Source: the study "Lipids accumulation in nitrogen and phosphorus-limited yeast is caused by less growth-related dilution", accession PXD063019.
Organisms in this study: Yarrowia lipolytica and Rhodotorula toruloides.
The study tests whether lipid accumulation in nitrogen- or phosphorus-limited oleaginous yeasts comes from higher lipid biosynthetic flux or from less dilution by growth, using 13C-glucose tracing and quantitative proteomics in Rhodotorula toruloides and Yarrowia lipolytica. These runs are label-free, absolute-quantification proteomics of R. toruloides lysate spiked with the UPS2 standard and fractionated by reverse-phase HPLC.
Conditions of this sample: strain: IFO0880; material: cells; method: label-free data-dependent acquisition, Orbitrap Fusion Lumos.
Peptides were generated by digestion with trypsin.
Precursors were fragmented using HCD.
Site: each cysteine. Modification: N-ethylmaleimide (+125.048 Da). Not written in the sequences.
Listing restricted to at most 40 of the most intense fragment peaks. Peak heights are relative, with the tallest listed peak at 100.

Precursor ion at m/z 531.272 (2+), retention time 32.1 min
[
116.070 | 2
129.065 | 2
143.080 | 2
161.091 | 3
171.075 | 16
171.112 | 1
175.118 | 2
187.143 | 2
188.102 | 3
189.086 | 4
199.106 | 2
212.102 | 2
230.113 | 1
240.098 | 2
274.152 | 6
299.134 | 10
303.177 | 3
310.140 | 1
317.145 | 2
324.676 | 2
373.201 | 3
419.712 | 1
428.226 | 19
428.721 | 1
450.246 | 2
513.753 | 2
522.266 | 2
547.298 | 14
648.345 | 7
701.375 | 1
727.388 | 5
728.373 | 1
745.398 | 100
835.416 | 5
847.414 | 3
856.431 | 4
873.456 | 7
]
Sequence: STQPTPFGAR
Reliability: very high
PTMs: none | Share of listed intensity explained: 90% | Neutral mass: 1060.529 Da
Assignments: {"129.065": "int. GA", "161.091": "a2", "171.075": "b2-H2O", "171.112": "int. PT-CO", "175.118": "y1", "189.086": "b2", "199.106": "int. PT", "212.102": "int. TQ-H2O", "230.113": "int. TQ", "274.152": "y5 2+", "299.134": "b3-H2O", "303.177": "y3", "317.145": "b3", "324.676": "y6 2+", "373.201": "y7 2+", "428.226": "y8-H2O 2+", "428.721": "y8-NH3 2+", "450.246": "y4", "522.266": "prec-H2O 2+", "547.298": "y5", "648.345": "y6", "727.388": "y7-H2O", "728.373": "y7-NH3", "745.398": "y7", "856.431": "y8-NH3", "873.456": "y8"}